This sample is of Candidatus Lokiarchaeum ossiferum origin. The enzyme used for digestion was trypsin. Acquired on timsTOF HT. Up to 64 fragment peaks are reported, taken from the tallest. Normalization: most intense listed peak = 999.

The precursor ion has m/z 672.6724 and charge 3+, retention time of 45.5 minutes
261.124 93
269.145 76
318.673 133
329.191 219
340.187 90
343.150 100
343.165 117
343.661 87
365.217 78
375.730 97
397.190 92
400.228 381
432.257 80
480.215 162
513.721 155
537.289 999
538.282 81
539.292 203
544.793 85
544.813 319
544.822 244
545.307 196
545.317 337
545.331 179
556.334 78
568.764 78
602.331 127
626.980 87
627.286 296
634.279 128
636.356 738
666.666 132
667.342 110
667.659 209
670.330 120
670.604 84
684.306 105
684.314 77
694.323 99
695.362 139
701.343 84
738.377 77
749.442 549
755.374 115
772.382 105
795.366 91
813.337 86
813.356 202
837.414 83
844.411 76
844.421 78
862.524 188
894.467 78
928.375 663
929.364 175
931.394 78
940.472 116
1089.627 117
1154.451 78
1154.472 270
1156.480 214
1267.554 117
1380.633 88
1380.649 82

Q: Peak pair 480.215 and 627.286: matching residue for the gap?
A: Gap: 147.071 | Match: phenylalanine (F) | Residue mass: 147.068

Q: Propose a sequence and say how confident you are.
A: HNDIFGEDPELIVHAPGR (prob. 99%)

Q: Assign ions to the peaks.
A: y5^2 (269.15), y3 (329.19), internal PEL (340.19), y4 (400.23), b4 (480.22), y5 (537.29), y10^2 (544.81), y10^2 isotope (545.32), y11^2 (602.33), y17^3 (626.98), b5 (627.29), b11^2 (634.28), y6 (636.36), parent-H2O^3 (666.67), b6 (684.31), y13^2 (695.36), y7 (749.44), b7 (813.36), b15^2 (844.41), y8 (862.52), b8 (928.38), b10 (1154.47), b11 (1267.55), b12 (1380.65)